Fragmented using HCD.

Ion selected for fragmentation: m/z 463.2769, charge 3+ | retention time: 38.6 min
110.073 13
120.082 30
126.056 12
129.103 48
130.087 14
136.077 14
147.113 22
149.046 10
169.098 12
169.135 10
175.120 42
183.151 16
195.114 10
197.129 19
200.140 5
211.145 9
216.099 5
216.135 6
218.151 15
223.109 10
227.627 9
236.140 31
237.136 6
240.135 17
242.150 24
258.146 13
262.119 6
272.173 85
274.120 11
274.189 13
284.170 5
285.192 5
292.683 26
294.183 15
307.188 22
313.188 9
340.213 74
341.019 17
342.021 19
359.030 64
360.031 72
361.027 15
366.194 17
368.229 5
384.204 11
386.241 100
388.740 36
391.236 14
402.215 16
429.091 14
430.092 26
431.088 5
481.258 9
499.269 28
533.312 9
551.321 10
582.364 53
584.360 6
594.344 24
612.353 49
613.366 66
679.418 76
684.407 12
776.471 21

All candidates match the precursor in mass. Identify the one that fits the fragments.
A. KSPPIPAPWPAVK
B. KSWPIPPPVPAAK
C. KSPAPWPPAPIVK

B
Matched b and y fragment ions: 3 for A, 12 for B and 3 for C.

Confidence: 99%
Labelled peaks:
y1-H2O 129.103
y1-NH3 130.087
y1 147.113
y2-H2O 200.140
b2 216.135
y2 218.151
PAA internal 240.135
PPV internal 294.183
y7²⁺ 340.213
y4-H2O 368.229
b3-H2O 384.204
y4 386.241
y8²⁺ 388.740
PPPV internal 391.236
b3 402.215
b4-H2O 481.258
b4 499.269
PPVPAA internal 533.312
y6 582.364
a5 584.360
b5-H2O 594.344
b5 612.353
y7 679.418
y8 776.471